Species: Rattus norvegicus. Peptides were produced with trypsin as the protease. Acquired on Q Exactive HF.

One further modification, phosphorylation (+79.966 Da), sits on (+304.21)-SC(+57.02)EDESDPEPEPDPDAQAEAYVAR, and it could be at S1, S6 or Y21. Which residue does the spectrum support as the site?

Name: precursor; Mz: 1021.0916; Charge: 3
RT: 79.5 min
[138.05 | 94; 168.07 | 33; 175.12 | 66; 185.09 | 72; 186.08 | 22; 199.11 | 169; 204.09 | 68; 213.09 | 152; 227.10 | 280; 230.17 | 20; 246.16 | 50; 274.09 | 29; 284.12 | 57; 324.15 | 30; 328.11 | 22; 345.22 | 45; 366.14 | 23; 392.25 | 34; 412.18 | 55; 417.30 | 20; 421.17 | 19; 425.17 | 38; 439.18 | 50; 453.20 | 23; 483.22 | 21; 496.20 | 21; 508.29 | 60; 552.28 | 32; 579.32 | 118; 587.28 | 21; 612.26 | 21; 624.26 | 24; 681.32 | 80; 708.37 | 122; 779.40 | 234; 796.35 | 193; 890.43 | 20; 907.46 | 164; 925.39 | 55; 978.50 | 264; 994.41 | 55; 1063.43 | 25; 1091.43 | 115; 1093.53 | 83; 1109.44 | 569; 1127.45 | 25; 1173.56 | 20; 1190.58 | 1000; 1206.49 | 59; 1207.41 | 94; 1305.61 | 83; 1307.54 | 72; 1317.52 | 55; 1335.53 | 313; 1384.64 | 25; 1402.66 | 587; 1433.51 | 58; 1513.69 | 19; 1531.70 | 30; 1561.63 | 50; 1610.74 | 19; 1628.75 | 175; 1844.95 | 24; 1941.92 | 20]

The site of modification is S6; the peptide is (+304.21)-SC(+57.02)EDES(+79.97)DPEPEPDPDAQAEAYVAR. b3 at 681.32, b4 at 796.35 and b5 at 925.39 can be matched with the modification on S6, but not with it on S1. Ion(s) y9 at 978.50, y11 at 1190.58 and y13 at 1402.66: match for S6, no match for Y21.

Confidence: 99%
Assigned peaks:
- 1190.58: y11
- 1402.66: y13
- 1109.44: b7-H3PO4
- 227.10: internal-PE
- 978.50: y9
- 779.40: y7
- 796.35: b4
- 1628.75: y15
- 199.11: internal-PE-CO
- 907.46: y8
- 213.09: internal-DP
- 708.37: y6
- 579.32: y5
- 1207.41: b7
- 1093.53: y10
- 1305.61: y12
- 681.32: b3
- 185.09: internal-DP-CO
- 175.12: y1
- 508.29: y4
- 1206.49: b8-H3PO4
- 1433.51: b9
- 284.12: internal-PDA
- 994.41: b6-H3PO4
- 412.18: internal-PDAQ
- 925.39: b5
- 1561.63: b11-H3PO4
- 246.16: y2
- 439.18: internal-DPEP
- 345.22: y3
- 425.17: internal-PDPD
- 392.25: b1
- 552.28: b2
- 324.15: internal-PEP
- 1531.70: y14
- 1384.64: y13-H2O
- 624.26: internal-PDPDAQ
- 453.20: internal-PEPE
- 328.11: internal-DPD
- 612.26: internal-PDAQAE
- 483.22: internal-PDAQA
- 587.28: y11-NH3++
- 496.20: internal-PDPDA
- 890.43: y8-NH3
- 1173.56: y11-NH3
- 1610.74: y15-H2O
- 1513.69: y14-H2O